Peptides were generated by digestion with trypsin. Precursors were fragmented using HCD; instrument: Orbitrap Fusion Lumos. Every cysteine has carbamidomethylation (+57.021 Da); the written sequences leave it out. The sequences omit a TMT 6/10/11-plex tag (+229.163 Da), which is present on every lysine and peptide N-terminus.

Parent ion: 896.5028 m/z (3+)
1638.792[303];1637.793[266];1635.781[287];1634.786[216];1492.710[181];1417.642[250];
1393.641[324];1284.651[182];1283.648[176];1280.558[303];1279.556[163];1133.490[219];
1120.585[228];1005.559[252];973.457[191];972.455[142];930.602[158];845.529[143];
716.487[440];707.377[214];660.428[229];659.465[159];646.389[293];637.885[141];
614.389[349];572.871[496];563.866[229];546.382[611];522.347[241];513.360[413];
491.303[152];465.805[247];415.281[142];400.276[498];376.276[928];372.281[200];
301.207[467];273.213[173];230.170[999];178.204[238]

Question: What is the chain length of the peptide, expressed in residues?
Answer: Length: 17 residues.

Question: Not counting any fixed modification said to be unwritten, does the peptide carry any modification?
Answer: Yes, namely oxidation on M7.

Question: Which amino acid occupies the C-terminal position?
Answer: Lysine, K.

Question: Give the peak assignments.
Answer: 230.170 is intact tag, 376.276 is y1, 415.281 is b3^2, 465.805 is b4^2, 522.347 is b5^2, 546.382 is y3, 563.866 is b6-18^2, 572.871 is b6^2, 646.389 is b7^2, 659.465 is y4, 716.487 is y5, 845.529 is y6, 930.602 is b4, 1005.559 is y7, 1120.585 is y8, 1283.648 is y9, 1284.651 is y9 13C

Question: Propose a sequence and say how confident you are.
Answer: KIETITM(ox)IYDCEGLGLK (0.99)

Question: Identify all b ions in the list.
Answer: b3, b4, b5, b6 and b7.

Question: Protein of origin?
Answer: SEC14-like protein 2 (Sec14l2, Q99J08), residues 145 to 161.